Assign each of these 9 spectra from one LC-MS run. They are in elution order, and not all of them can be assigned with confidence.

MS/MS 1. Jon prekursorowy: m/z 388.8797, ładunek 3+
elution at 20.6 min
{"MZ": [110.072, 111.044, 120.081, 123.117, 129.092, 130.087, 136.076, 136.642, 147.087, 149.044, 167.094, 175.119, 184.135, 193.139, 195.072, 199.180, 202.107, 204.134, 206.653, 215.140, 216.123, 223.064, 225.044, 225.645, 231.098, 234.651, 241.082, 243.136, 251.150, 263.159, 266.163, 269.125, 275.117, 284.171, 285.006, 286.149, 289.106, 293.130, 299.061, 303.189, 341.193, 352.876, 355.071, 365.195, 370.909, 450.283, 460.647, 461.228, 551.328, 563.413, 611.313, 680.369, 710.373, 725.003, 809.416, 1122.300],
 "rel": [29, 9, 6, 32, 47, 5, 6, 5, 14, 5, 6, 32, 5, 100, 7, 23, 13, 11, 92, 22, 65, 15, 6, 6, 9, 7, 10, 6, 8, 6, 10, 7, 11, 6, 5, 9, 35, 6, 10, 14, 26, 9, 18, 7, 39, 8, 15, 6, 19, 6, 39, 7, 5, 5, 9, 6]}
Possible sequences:
1. IIEEETFKR (90%)
Error: -1.2 ppm | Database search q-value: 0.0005
Marked peaks: 175.119 -> y1+, 199.180 -> a2+, 551.328 -> y4+, 809.416 -> y6+, 450.283 -> y3+, 680.369 -> y5+, 225.645 -> y3++, 120.081 -> F immonium

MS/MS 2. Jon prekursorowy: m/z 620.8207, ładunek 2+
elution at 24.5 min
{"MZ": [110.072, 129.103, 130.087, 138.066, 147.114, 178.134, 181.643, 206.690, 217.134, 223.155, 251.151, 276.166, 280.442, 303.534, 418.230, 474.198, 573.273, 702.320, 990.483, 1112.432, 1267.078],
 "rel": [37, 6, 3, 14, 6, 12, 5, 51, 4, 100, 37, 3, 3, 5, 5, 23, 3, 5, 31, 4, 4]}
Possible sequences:
1. HIPFNDVEAAK (90%)
Error: +1.7 ppm | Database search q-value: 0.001
Marked peaks: 223.155 -> a2+, 110.072 -> H immonium, 251.151 -> b2+, 990.483 -> y9+, 474.198 -> internal PFND, 147.114 -> y1+, 129.103 -> y1-H2O+, 418.230 -> y4+, 130.087 -> y1-NH3+

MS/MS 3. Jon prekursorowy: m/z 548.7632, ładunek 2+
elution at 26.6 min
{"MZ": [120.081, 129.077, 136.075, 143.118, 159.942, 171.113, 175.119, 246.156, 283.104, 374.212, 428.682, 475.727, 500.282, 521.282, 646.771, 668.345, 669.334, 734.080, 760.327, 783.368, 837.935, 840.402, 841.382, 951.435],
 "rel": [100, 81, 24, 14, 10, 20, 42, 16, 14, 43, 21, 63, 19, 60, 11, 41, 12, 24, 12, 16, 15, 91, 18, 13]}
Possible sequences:
1. GAQGDFFQAR (99%)
Error: +1.9 ppm | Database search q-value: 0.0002
Marked peaks: 120.081 -> F immonium, 840.402 -> y7+, 475.727 -> y8-H2O++, 521.282 -> y4+, 374.212 -> y3+, 175.119 -> y1+, 668.345 -> y5+, 783.368 -> y6+, 246.156 -> y2+, 951.435 -> y8-NH3+

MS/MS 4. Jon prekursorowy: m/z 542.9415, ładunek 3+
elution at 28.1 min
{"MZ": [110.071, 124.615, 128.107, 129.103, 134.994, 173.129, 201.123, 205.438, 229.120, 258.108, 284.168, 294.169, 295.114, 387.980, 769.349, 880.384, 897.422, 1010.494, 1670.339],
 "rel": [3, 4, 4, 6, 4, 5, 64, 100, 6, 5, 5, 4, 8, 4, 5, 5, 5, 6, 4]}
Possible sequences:
1. DLTSSIIQNENQHK (90%)
Error: +1.1 ppm | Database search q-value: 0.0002
Marked peaks: 201.123 -> a2+, 1010.494 -> y8+, 129.103 -> y1-H2O+, 229.120 -> b2+, 769.349 -> y6+, 897.422 -> y7+, 880.384 -> y7-NH3+, 284.168 -> y2+, 110.071 -> H immonium

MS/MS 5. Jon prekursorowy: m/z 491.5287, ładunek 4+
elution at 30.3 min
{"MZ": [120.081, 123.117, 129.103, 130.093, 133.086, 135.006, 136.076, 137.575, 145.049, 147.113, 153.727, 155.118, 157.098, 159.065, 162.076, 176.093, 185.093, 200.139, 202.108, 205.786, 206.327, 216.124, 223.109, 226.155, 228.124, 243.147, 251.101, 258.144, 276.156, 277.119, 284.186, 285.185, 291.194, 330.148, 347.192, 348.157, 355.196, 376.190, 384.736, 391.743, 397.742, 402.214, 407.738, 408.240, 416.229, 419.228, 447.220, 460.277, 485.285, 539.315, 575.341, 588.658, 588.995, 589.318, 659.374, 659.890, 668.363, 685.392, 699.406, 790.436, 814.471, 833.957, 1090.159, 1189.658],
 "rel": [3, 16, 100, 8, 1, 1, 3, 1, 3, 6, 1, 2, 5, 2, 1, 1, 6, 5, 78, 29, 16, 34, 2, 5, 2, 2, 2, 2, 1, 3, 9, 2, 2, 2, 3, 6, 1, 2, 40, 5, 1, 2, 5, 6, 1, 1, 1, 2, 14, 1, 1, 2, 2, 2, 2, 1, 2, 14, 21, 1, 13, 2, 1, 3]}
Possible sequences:
1. AKPSYVKFEVPKELAEK (99%)
Error: +1.6 ppm | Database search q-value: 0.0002
Marked peaks: 129.103 -> y1-H2O+, 699.406 -> y6-H2O+, 814.471 -> y7+, 147.113 -> y1+, 407.738 -> y7++, 200.139 -> b2+, 347.192 -> y3+, 1189.658 -> y10+, 136.076 -> Y immonium, 120.081 -> F immonium, 460.277 -> y4+, 588.995 -> y15+++ isotope, 659.374 -> y11++, 589.318 -> y5+, 833.957 -> y14++, 588.658 -> y15+++, 258.144 -> y2-H2O+, 276.156 -> y2+, 416.229 -> b11+++, 790.436 -> y13++

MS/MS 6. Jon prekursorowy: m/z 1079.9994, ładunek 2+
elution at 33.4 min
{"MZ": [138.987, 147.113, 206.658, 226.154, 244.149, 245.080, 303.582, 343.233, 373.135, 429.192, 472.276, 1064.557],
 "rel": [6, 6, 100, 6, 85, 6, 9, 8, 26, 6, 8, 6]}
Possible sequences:
1. AGDEIVM[+15.9949]SM[+15.9949]EGYGTTIEVPK (90%)
Error: +1.5 ppm | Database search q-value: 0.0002
Marked peaks: 373.135 -> b4+, 472.276 -> y4+, 343.233 -> y3+, 1064.557 -> y10+, 226.154 -> y2-H2O+, 147.113 -> y1+

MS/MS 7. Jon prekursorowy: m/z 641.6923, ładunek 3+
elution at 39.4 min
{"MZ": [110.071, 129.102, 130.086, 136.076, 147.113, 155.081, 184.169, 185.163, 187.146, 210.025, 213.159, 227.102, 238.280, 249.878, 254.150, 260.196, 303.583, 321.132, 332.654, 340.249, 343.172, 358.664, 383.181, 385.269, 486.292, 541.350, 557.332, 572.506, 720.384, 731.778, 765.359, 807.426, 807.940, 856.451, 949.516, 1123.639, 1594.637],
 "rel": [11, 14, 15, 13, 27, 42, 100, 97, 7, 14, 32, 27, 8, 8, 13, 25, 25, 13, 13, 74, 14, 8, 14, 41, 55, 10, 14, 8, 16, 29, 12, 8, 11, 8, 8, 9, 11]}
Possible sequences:
1. VIPGVASDHTLLYAPEIK (90%)
Error: +2.0 ppm | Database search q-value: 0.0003
Marked peaks: 185.163 -> a2+, 486.292 -> y4+, 213.159 -> b2+, 147.113 -> y1+, 260.196 -> y2+, 720.384 -> y6+, 130.086 -> y1-NH3+, 129.102 -> y1-H2O+, 557.332 -> y5+, 136.076 -> Y immonium, 254.150 -> internal PGV, 110.071 -> H immonium, 807.426 -> y15++

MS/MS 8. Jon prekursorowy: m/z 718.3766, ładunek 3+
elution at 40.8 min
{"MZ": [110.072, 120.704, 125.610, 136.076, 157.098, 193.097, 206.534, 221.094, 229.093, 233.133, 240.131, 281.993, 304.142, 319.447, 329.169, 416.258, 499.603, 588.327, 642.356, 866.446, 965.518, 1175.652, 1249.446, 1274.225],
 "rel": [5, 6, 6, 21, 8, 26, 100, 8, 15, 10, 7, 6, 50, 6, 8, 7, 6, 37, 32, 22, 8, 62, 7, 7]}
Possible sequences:
1. GYNNIGVM[+15.9949]LPLVSHPEQIR (90%)
Error: -0.9 ppm | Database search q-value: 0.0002
Marked peaks: 1175.652 -> y10+, 588.327 -> y10++, 642.356 -> y5+, 193.097 -> a2+, 866.446 -> y7+, 136.076 -> Y immonium, 229.093 -> internal NN, 221.094 -> b2+, 965.518 -> y8+, 157.098 -> internal GV, 416.258 -> y3+, 110.072 -> H immonium

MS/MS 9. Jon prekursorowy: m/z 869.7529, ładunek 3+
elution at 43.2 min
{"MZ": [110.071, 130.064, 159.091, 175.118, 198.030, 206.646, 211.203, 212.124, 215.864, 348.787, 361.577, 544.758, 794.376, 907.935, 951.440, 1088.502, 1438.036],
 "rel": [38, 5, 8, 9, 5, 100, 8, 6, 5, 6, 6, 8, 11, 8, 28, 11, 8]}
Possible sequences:
1. EVHGEELPEIWTVHGFENTIDR (60%)
Marked peaks: 110.071 -> H immonium, 951.440 -> y8+, 1088.502 -> y9+, 794.376 -> b7+, 175.118 -> y1+, 544.758 -> y9++, 159.091 -> W immonium

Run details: Origin (species): Pyrococcus furiosus. His-tag pulldown on MagneHis beads from lysed cells, acetone precipitation, SDS-PAGE with 23 gel slices, in-gel trypsin digestion, C18 nanoLC, Q Exactive HF DDA Top30; Mascot-merged results per lane. The sample: strain: HisOnly; material: His-tag affinity eluate from cell lysate; genotype: plasmid expressing 6xHis-tag only; treatment: pulldown bait: His-tag only (control); time: 12 hours growth; medium: half-strength SME with yeast extract, peptone, pyruvate; setting: 95 °C, anaerobic. The digest was prepared with trypsin. Spectrometer: Q Exactive HF.